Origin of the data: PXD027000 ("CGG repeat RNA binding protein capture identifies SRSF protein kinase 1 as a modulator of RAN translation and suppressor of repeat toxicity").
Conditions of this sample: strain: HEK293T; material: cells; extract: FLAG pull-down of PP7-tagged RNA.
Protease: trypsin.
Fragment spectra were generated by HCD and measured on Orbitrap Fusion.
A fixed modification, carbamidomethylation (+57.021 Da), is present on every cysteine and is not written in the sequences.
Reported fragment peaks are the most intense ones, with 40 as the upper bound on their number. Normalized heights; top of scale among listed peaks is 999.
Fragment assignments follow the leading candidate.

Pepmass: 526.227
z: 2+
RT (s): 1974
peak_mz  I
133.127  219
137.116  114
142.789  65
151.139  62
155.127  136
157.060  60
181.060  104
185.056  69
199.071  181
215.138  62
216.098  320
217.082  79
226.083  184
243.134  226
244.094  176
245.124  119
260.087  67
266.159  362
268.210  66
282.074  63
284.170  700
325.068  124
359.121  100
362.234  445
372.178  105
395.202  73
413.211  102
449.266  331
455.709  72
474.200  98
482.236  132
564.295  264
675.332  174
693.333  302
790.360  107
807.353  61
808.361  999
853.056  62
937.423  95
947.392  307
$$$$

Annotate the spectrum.
y1-H2O+ 133.127
y1+ 151.139
a2+ 216.098
b2-H2O+ 226.083
b2+ 244.094
b3+ 359.121
y3+ 362.234
y4+ 449.266
y5+ 564.295
y6-H2O+ 675.332
y6+ 693.333
y7-H2O+ 790.360
y7+ 808.361

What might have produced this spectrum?
NEDEDSPNK[Label:2H(4)]
Conf.: 99%
Other candidates: none in contention